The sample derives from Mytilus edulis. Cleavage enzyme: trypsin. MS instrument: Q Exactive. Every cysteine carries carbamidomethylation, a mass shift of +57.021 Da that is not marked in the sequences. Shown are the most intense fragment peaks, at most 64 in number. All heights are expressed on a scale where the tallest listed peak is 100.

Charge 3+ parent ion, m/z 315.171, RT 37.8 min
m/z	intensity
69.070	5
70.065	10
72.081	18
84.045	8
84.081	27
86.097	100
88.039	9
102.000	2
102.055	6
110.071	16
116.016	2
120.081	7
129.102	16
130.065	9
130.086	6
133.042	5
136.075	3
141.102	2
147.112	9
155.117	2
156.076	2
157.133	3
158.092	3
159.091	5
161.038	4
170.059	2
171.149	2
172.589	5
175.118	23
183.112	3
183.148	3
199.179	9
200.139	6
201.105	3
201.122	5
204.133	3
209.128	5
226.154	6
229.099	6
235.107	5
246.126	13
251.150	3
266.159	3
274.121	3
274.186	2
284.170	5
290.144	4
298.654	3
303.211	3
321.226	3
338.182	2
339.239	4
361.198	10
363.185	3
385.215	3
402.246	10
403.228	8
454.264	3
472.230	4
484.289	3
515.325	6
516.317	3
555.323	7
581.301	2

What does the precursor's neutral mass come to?
Subtract 1.00728 from the m/z and multiply the result by 3: 942.491 Da.

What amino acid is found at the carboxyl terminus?
R, arginine.

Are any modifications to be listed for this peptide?
None.

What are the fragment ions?
175.118,y1 +R
361.198,y2 +W
226.154,b2 +KP
339.239,b3 +I
454.264,b4 +D
158.092,y1-NH3
172.589,y2-NH3++
472.230,y3-H2O
209.128,b2-NH3
321.226,b3-H2O
70.065,P immonium
84.045,E-H2O immonium
84.081,K-NH3 immonium
86.097,L/I immonium
88.039,D immonium
102.055,E immonium
159.091,W immonium

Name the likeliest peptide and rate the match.
KPIDEWR 99%

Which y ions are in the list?
y1 and y2.

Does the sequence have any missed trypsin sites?
Missed sites: 0.